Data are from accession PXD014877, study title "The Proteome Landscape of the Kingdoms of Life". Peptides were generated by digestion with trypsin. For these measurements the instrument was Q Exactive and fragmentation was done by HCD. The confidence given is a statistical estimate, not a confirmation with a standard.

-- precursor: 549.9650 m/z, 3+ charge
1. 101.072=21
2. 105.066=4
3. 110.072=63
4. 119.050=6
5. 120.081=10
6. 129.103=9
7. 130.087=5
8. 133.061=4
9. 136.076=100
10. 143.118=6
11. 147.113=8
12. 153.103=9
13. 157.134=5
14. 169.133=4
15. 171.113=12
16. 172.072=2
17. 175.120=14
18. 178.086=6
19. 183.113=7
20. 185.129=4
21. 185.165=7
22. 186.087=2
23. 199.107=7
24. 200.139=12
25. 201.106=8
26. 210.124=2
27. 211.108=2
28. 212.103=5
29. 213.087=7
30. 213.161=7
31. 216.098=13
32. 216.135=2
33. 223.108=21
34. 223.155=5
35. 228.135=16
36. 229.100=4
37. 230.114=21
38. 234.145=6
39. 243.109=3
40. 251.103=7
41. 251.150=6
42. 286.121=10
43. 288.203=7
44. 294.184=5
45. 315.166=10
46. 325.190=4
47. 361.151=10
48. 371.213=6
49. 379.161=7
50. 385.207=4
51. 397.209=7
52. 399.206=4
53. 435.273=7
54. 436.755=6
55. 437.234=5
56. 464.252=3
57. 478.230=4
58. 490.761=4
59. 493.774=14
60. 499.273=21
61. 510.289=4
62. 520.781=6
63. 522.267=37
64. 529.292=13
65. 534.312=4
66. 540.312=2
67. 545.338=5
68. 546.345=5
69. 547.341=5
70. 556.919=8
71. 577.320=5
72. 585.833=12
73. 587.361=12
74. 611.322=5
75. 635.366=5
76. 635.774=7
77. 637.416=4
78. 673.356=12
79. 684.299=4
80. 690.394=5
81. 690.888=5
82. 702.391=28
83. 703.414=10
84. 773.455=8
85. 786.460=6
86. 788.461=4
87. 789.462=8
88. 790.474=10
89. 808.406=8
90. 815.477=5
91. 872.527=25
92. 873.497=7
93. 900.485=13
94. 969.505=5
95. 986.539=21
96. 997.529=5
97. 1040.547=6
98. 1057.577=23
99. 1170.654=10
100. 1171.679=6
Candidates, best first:
1. YSQVLANGLDNK[+57.0215]LR (likely, 75%)
2. something unlisted (long shot, 25%)
Measured neutral mass: 1646.873 Da
Peak assignments: 101.072 Q immonium, 136.076 Y immonium, 175.120 y1, 223.108 a2, 243.109 int(ANG), 251.103 b2, 288.203 y2, 294.184 y4++, 315.166 int(SQV), 361.151 b3-H2O, 379.161 b3, 436.755 y7++, 478.230 b4, 493.774 y8++, 520.781 y9-NH3++, 529.292 y9++, 577.320 y10-NH3++, 585.833 y10++, 587.361 y4, 635.366 y11++, 690.394 y12-H2O++, 690.888 y12-NH3++, 702.391 y5, 815.477 y6, 969.505 y8-NH3, 986.539 y8, 1040.547 y9-NH3, 1057.577 y9, 1170.654 y10